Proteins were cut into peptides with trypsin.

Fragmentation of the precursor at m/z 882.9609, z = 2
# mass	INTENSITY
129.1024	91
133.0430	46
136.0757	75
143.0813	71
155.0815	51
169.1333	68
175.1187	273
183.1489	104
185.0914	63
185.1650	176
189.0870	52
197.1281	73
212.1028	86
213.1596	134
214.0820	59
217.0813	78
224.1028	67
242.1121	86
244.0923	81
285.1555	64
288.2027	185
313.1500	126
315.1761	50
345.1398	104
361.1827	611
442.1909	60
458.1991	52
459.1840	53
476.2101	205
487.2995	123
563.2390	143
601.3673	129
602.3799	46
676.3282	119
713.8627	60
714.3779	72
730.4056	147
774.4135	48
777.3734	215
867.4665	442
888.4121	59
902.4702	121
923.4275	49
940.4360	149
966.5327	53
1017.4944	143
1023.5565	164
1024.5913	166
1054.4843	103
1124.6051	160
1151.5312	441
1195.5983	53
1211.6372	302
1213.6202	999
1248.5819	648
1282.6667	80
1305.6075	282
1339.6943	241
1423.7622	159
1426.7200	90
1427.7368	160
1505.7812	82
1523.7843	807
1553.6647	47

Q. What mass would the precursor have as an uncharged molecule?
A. 1763.907 Da = 2 × (m/z − 1.00728).

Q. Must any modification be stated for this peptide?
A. No reportable modification.

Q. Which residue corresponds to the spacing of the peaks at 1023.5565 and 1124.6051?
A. The observed gap, 101.0486, agrees with the residue mass of threonine (T), 101.0477.

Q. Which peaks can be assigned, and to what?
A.
y1 +R 175.1187
y2 +L 288.2027
y5 +ALE 601.3673
y6 +E 730.4056
y7 +H 867.4665
y8 +V 966.5327
y9 +G 1023.5565
y10 +T 1124.6051
y11 +S 1211.6372
y12 +A 1282.6667
y13 +G 1339.6943
y14 +S 1426.7200
y14++ 713.8627
y15 +P 1523.7843
b2 +AA 143.0813
y15-H2O 1505.7812
int PSG-H2O 224.1028
int PSG 242.1121
int PSGA 313.1500

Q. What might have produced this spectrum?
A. AAVPSGASTGVHEALELR
Confidence in the match: firm

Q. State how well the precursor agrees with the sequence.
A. That is an error of -5.3 ppm, since the calculated m/z is 882.9656.

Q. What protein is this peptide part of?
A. Enolase (ENO, Q27877), residues 33 to 50; the same sequence is also encoded elsewhere (other genes: 1).

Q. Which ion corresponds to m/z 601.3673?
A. Ion: y5. m/z: 601.3673. Corresponds to the last 5 residues (ALELR), charge 1+.

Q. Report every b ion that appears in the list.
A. b2.